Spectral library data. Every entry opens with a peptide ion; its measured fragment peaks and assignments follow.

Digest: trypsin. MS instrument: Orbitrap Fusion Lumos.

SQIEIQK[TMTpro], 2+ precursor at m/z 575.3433
BEGIN PEAKS
(215.139,9) int(IE-CO)
(216.097,100) b2
(225.122,4) int(IE-H2O)
(226.810,4)
(226.826,32)
(230.170,5)
(243.134,23) int(IE)
(281.188,4)
(284.160,5)
(290.193,5)
(305.214,10) cleaved tag
(309.672,2)
(311.171,5) b3-H2O
(312.156,4) b3-NH3
(323.225,3)
(329.181,29) b3
(356.217,4) int(IEI)
(388.289,6)
(423.186,4)
(430.229,3) a4
(440.213,5) b4-H2O
(441.198,4) b4-NH3
(444.288,4)
(450.316,4)
(451.319,81) y1
(458.224,22) b4
(524.531,3)
(561.367,9) y2-H2O
(562.351,31) y2-NH3
(564.402,4)
(579.377,73) y2
(643.385,2)
(647.438,3)
(657.420,3)
(692.462,49) y3
(745.523,3)
(803.492,7) y4-H2O
(821.504,35) y4
(934.589,12) y5
(1089.888,3)
END PEAKS
Estimated probability: 99%

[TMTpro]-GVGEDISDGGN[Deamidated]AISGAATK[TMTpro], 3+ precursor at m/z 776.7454
BEGIN PEAKS
(216.098,6) int(SGA)
(226.822,11)
(230.077,9) int(DGG)
(345.103,16) int(DGGN[Deamidated])
(381.701,10)
(410.746,7) y6-H2O^2
(414.125,12)
(424.245,7)
(432.135,37)
(438.244,19)
(451.321,46) y1
(461.305,21) b2
(481.759,14)
(485.161,8)
(503.172,12)
(518.327,7) b3
(530.268,5)
(552.369,63) y2
(567.784,9)
(605.396,6) y3-H2O
(623.406,51) y3
(635.797,7)
(644.802,13)
(647.369,24) b4
(680.320,7)
(689.327,9)
(694.442,19) y4
(751.464,43) y5
(761.391,6)
(762.396,97) b5
(820.486,12) y6-H2O
(838.496,78) y6
(875.479,100) b6
(944.501,10) b7-H2O
(951.578,9) y7
(962.511,34) b7
(1077.539,22) b8
(1134.558,6) b9
(1306.608,21) b11
(1377.645,31) b12
END PEAKS
Estimated probability: 98%

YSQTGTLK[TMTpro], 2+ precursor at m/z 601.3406
BEGIN PEAKS
(136.075,25) imm Y
(212.103,6) int(QT-H2O)
(213.087,4)
(216.097,8) int(SQ)
(223.107,9) a2
(226.822,16)
(230.113,8) int(QT)
(230.170,6)
(251.103,8) b2
(260.124,4) int(TGT)
(299.135,6) int(SQT-H2O)
(305.215,5) cleaved tag
(317.146,5) int(SQT)
(352.734,3) y4-H2O^2
(353.145,6)
(361.150,13) b3-H2O
(370.171,3)
(371.155,5)
(379.161,4) b3
(388.288,7)
(438.234,3)
(450.316,3)
(451.319,100) y1
(457.205,3)
(458.282,12)
(462.199,3) b4-H2O
(467.287,14) y6-H2O^2
(480.208,4) b4
(484.279,3)
(493.285,3)
(510.803,3) y7-H2O^2
(564.403,54) y2
(620.267,2) b6-H2O
(665.450,25) y3
(704.461,14) y4-H2O
(722.472,64) y4
(805.509,9) y5-H2O
(823.519,45) y5
(916.536,2)
(934.552,4) y6-NH3
END PEAKS
Estimated probability: 99%

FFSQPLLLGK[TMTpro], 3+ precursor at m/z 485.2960
BEGIN PEAKS
(120.080,18) imm F
(136.075,6)
(183.149,9) int(PL-CO)
(211.144,12) int(PL)
(216.098,6) int(SQ)
(226.163,3) y1^2
(226.816,17)
(226.832,7)
(230.169,5)
(267.148,21) a2
(295.143,20) b2
(305.214,7) cleaved tag
(324.227,8) int(PLL)
(358.212,3)
(363.165,4) int(FSQ)
(381.192,3)
(388.288,4)
(390.303,4)
(399.203,5)
(408.224,5)
(418.297,14)
(451.319,21) y1
(471.295,3)
(492.223,9) b4-H2O
(507.337,6)
(508.340,100) y2
(510.233,14) b4
(565.366,17)
(589.274,5) b5-H2O
(607.286,8) b5
(621.424,35) y3
(649.879,3)
(678.450,3)
(702.359,3) b6-H2O
(720.368,4) b6
(728.430,4)
(734.508,8) y4
(785.450,22)
(828.493,4)
(856.487,6)
END PEAKS
Estimated probability: 99%